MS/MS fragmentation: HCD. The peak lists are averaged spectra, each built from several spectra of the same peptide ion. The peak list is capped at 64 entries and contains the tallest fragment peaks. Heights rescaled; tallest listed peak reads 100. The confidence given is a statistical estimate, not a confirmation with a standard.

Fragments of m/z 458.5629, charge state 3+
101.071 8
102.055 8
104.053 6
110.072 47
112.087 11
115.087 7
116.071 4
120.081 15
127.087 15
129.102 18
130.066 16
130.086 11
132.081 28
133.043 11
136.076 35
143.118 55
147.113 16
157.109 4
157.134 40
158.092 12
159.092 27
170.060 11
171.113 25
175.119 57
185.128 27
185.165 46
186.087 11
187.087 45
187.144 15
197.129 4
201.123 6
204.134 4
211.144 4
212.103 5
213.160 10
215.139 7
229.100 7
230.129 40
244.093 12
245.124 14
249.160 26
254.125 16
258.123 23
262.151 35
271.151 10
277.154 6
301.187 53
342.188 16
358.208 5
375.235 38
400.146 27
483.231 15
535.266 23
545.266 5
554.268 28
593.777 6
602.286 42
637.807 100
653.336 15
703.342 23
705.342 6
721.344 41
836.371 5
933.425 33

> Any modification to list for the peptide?
Yes: carbamidomethylation on C8.

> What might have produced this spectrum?
VANRPDWC[Carbamidomethyl]ISR
Confidence in the match: secure, 99%

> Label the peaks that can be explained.
112.087 -> immonium R-NH3; 133.043 -> immonium C(cam); 143.118 -> a2; 157.109 -> y1-H2O; 158.092 -> y1-NH3; 159.092 -> immonium W; 171.113 -> b2; 175.119 -> y1; 186.087 -> int(AN); 201.123 -> int(IS); 245.124 -> y2-NH3; 262.151 -> y2; 271.151 -> int(NR); 342.188 -> int(ANR); 358.208 -> y3-NH3; 375.235 -> y3; 483.231 -> int(NRPD); 535.266 -> y4; 545.266 -> y8++; 593.777 -> y9-NH3++; 602.286 -> y9++; 637.807 -> y10++; 653.336 -> b6; 721.344 -> y5; 836.371 -> y6; 933.425 -> y7

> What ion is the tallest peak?
At m/z 637.807: y10++, corresponding to the last 10 residues (ANRPDWCISR), charge 2+.

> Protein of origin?
Isoleucine--tRNA ligase (ileS, P00956), residues 456 to 466.